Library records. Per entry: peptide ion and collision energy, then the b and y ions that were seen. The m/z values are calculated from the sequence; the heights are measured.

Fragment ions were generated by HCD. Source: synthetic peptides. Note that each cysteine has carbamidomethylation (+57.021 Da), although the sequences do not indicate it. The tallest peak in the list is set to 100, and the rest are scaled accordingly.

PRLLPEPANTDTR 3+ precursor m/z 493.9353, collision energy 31
175.1190 = 5% [y_1]
240.6683 = 7% [b_4++]
254.1611 = 5% [b_2]
276.1666 = 66% [y_2]
289.1947 = 38% [b_5++]
353.7159 = 13% [b_6++]
367.2452 = 6% [b_3]
387.6907 = 43% [y_7++]
391.1936 = 7% [y_3]
402.2423 = 12% [b_7++]
437.7609 = 2% [b_8++]
480.3293 = 84% [b_4]
492.2412 = 15% [y_4]
577.3820 = 4% [b_5]
606.2842 = 64% [y_5]
677.3213 = 35% [y_6]
706.4246 = 100% [b_6]
774.3741 = 57% [y_7]
874.5145 = 5% [b_8]
903.4166 = 2% [y_8]

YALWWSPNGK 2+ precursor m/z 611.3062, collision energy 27
204.1343 = 2% [y_2]
235.1077 = 69% [b_2]
318.1772 = 2% [y_3]
348.1918 = 32% [b_3]
415.2299 = 30% [y_4]
437.7140 = 8% [y_7++]
494.2560 = 13% [y_8++]
502.2620 = 44% [y_5]
534.2711 = 15% [b_4]
688.3413 = 100% [y_6]
720.3504 = 4% [b_5]
807.3824 = 2% [b_6]
874.4206 = 74% [y_7]
987.5047 = 36% [y_8]
1058.5417 = 10% [y_9]

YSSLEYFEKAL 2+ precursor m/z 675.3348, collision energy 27
132.1019 = 40% [y_1]
203.1390 = 45% [y_2]
251.1026 = 96% [b_2]
331.2340 = 62% [y_3]
338.1347 = 31% [b_3]
451.2187 = 10% [b_4]
460.2766 = 42% [y_4]
506.7711 = 2% [y_8++]
550.2871 = 5% [y_9++]
574.2689 = 4% [b_9++]
580.2613 = 31% [b_5]
607.3450 = 59% [y_5]
609.7875 = 20% [b_10++]
743.3246 = 9% [b_6]
770.4083 = 100% [y_6]
890.3931 = 8% [b_7]
899.4509 = 84% [y_7]
1012.5350 = 35% [y_8]
1019.4357 = 16% [b_8]
1099.5670 = 98% [y_9]
1147.5306 = 13% [b_9]
1186.5990 = 51% [y_10]
1218.5677 = 24% [b_10]

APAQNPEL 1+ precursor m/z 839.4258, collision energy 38
132.1019 = 3% [y_1]
169.0972 = 100% [b_2]
240.1343 = 45% [b_3]
261.1445 = 11% [y_2]
358.1973 = 91% [y_3]
368.1928 = 49% [b_4]
472.2402 = 11% [y_4]
482.2358 = 42% [b_5]
708.3311 = 3% [b_7]
768.3887 = 1% [y_7]

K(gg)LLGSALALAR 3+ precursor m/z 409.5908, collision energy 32
175.1190 = 20% [y_1]
246.1561 = 19% [y_2]
272.1843 = 3% [y_5++]
356.2292 = 7% [b_2]
359.2401 = 43% [y_3]
430.2773 = 100% [y_4]
469.3133 = 5% [b_3]
526.3348 = 3% [b_4]
543.3613 = 31% [y_5]
613.3668 = 8% [b_5]
684.4039 = 33% [b_6]
758.4519 = 8% [y_8]
797.4880 = 7% [b_7]

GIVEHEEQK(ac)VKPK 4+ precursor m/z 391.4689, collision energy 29
147.1128 = 26% [y_1]
171.1128 = 24% [b_2]
236.1681 = 2% [y_4++]
244.1656 = 100% [y_2]
270.1812 = 9% [b_3]
321.2209 = 5% [y_5++]
372.2605 = 39% [y_3]
385.2502 = 3% [y_6++]
388.8839 = 47% [y_9+++]
431.8981 = 13% [y_10+++]
449.7715 = 3% [y_7++]
461.7169 = 6% [b_8++]
464.9209 = 58% [y_11+++]
471.3289 = 32% [y_4]
514.2928 = 13% [y_8++]
582.8222 = 85% [y_9++]
641.4344 = 21% [y_5]
647.3435 = 30% [y_10++]
769.4930 = 3% [y_6]
898.5356 = 8% [y_7]
922.4265 = 12% [b_8]
1027.5782 = 11% [y_8]

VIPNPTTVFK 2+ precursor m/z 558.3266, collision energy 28
147.1128 = 1% [y_1]
213.1598 = 10% [b_2]
294.1812 = 2% [y_2]
452.2504 = 100% [y_8++]
508.7924 = 2% [y_9++]
692.3978 = 36% [y_6]
806.4407 = 5% [y_7]
903.4935 = 43% [y_8]

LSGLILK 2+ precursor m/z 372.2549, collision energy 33
147.1128 = 36% [y_1]
201.1234 = 13% [b_2]
258.1448 = 100% [b_3]
260.1969 = 78% [y_2]
371.2289 = 57% [b_4]
373.2809 = 26% [y_3]
484.3130 = 8% [b_5]
486.3650 = 4% [y_4]
543.3865 = 34% [y_5]
630.4185 = 99% [y_6]

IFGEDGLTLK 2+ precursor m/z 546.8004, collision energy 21
147.1128 = 1% [y_1]
261.1598 = 47% [b_2]
318.1812 = 3% [b_3]
361.2445 = 2% [y_3]
447.2238 = 2% [b_4]
490.2584 = 14% [y_9++]
531.3501 = 3% [y_5]
562.2507 = 2% [b_5]
646.3770 = 6% [y_6]
775.4196 = 3% [y_7]
832.4411 = 100% [y_8]
979.5095 = 24% [y_9]

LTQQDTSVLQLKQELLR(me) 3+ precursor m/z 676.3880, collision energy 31
189.1346 = 15% [y_1]
215.1390 = 28% [b_2]
302.2187 = 5% [y_2]
343.1976 = 3% [b_3]
400.7531 = 8% [y_6++]
415.3027 = 8% [y_3]
457.2951 = 7% [y_7++]
471.2562 = 3% [b_4]
521.3244 = 10% [y_8++]
544.3453 = 12% [y_4]
577.8664 = 34% [y_9++]
586.2831 = 2% [b_5]
627.4006 = 18% [y_10++]
670.9166 = 47% [y_11++]
672.4039 = 37% [y_5]
721.4405 = 55% [y_12++]
778.9540 = 89% [y_13++]
800.4988 = 29% [y_6]
842.9832 = 100% [y_14++]
873.4312 = 2% [b_8]
907.0125 = 40% [y_15++]
913.5829 = 26% [y_7]
957.5364 = 21% [y_16++]
1041.6415 = 21% [y_8]
1154.7256 = 21% [y_9]
1253.7939 = 4% [y_10]
1340.8260 = 3% [y_11]
1441.8737 = 1% [y_12]
1556.9006 = 2% [y_13]